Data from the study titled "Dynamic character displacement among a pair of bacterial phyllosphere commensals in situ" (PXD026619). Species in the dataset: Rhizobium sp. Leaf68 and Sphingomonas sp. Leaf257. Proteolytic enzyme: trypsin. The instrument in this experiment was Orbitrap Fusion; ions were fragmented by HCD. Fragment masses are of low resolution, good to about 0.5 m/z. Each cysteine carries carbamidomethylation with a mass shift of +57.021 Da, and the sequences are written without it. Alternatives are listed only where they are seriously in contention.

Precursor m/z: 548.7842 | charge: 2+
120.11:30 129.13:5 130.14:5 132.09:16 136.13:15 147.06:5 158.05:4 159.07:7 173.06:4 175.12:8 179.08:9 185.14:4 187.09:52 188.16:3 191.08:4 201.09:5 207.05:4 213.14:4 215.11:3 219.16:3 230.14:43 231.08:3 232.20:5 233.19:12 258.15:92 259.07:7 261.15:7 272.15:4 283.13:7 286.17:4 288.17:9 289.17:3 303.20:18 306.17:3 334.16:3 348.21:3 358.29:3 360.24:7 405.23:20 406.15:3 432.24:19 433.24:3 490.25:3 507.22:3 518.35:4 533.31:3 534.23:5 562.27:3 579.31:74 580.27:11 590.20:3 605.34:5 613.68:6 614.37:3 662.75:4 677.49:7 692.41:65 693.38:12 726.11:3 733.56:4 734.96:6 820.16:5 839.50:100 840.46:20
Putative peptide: AWFLFEAGR
Assignment confidence: 99%
PTMs: none
Monoisotopic mass: 1095.5502 Da
Precursor mass error: +3.4 ppm
Matched intensity: 67%
Cleavages seen: 7 of 8
Precursor neutral mass: 1095.554 Da
Order taken from the database: A1-W2
Fragment matches:
m/z 175.12: y1 +R
m/z 232.20: y2 +G
m/z 303.20: y3 +A
m/z 432.24: y4 +E
m/z 579.31: y5 +F
m/z 692.41: y6 +L
m/z 839.50: y7 +F
m/z 258.15: b2 +AW
m/z 405.23: b3 +F
m/z 518.35: b4 +L
m/z 215.11: y2-17
m/z 286.17: y3-17
m/z 562.27: y5-17
m/z 230.14: a2
m/z 120.11: F immonium
m/z 159.07: W immonium
m/z 406.15: b3 13C
m/z 433.24: y4 13C
m/z 580.27: y5 13C
m/z 693.38: y6 13C
m/z 840.46: y7 13C